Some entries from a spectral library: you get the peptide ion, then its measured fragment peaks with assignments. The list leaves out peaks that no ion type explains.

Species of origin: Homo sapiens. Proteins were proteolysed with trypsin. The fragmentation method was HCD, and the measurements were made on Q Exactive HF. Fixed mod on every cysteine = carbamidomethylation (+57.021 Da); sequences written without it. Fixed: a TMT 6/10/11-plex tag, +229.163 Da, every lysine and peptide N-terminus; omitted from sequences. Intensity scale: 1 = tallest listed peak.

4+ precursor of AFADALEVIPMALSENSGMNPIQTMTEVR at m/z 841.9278
1188.604;0.122(y10) 1159.657;0.062(b9) 1074.561;0.400(y9) 1046.572;0.281(b8) 977.508;0.071(y8) 947.504;1.000(b7)
919.510;0.092(a7) 864.424;0.261(y7) 847.397;0.057(y7-NH3) 818.461;0.478(b6) 736.366;0.200(y6) 705.377;0.961(b5)
635.318;0.078(y5) 634.340;0.642(b4) 519.313;0.087(b3) 504.278;0.091(y4) 448.276;0.114(b2) 413.222;0.075(int IPMA)
339.203;0.056(int PIQ) 301.207;0.088(b1) 300.138;0.399(int PMA) 274.187;0.177(y2) 243.134;0.093(int LE) 230.170;0.075(tag ion)
229.101;0.296(int PM) 201.106;0.210(int PM-CO) 175.119;0.207(y1)
Posterior probability: 0.99

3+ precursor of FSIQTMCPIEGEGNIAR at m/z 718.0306
1215.579;0.115(y11) 1055.548;0.701(y10) 958.496;0.184(y9) 937.502;0.165(b6) 919.491;0.077(b6-H2O) 909.507;0.090(a6)
845.411;0.545(y8) 827.401;0.130(y8-H2O) 806.461;0.718(b5) 788.451;0.507(b5-H2O) 778.466;0.156(a5) 716.369;0.616(y7)
705.413;1.000(b4) 677.419;0.163(a4) 577.355;0.796(b3) 559.345;0.132(b3-H2O) 549.360;0.241(a3) 530.305;0.367(y5)
464.271;0.699(b2) 446.261;0.104(b2-H2O) 436.276;0.085(a2) 377.239;0.256(b1) 371.175;0.143(int CPI) 349.244;0.095(a1)
340.187;0.086(int PIE) 246.156;0.112(y2) 230.170;0.306(tag ion) 211.144;0.199(int PI) 187.071;0.087(int EG) 183.149;0.647(int PI-CO)
175.119;0.340(y1) 158.093;0.079(y1-NH3) 133.043;0.411(immonium C(cam))
Posterior probability: 0.99

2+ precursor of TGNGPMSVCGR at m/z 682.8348
1034.451;0.419(y10) 973.498;0.126(b8) 945.503;0.129(a8) 874.429;0.543(b7) 863.386;0.321(y8) 856.418;0.307(b7-H2O)
846.433;0.236(a7) 806.365;0.222(y7) 787.397;0.334(b6) 759.402;0.235(a6) 674.322;0.139(precursor-NH3^2) 673.829;0.112(precursor-H2O^2)
578.272;0.152(y5) 559.304;0.736(b4) 502.282;0.371(b3) 474.288;0.169(a3) 392.171;0.150(y3) 388.240;0.158(b2)
375.145;0.315(y3-NH3) 331.218;0.282(b1) 303.223;0.252(a1) 232.140;0.184(y2) 230.170;1.000(tag ion) 218.060;0.120(int CG)
175.119;0.389(y1) 158.092;0.299(y1-NH3) 133.043;0.210(immonium C(cam)) 112.087;0.132(immonium R-NH3)
Posterior probability: 0.99